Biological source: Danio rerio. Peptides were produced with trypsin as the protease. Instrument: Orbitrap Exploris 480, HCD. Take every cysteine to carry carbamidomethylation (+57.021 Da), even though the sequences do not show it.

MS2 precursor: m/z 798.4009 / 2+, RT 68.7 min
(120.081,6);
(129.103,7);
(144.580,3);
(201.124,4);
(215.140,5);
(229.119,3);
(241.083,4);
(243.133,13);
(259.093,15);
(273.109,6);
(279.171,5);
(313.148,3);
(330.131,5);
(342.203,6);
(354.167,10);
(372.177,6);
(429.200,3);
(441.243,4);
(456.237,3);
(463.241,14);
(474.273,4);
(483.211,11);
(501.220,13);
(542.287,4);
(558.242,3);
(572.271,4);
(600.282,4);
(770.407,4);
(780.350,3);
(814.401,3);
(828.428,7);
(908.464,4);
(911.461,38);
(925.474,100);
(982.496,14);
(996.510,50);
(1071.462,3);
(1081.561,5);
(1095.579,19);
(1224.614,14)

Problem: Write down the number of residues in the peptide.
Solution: It has 14 residues.

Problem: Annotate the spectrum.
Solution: 474.273: y(4), 828.428: y(7) +PQE, 925.474: y(8) +P, 463.241: y(8)^2+, 996.510: y(9) +A, 1095.579: y(10) +V, 1224.614: y(11) +E, 259.093: b(2) +EE, 372.177: b(3) +I, 501.220: b(4) +E, 600.282: b(5) +V, 241.083: b(2)-H2O, 354.167: b(3)-H2O, 483.211: b(4)-H2O, 201.124: internal EV-CO, 215.140: internal EI-CO, 229.119: internal EV, 243.133: internal EI, 342.203: internal IEV, 429.200: internal EGEI

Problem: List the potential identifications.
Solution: {"EEIEVAPPQEGEIR": "99%"}

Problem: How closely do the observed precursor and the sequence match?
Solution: Error +2.1 ppm vs. calculated m/z 798.3992.

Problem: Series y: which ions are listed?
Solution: y4, y7, y8, y9, y10 and y11.

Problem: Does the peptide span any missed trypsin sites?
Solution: It has none.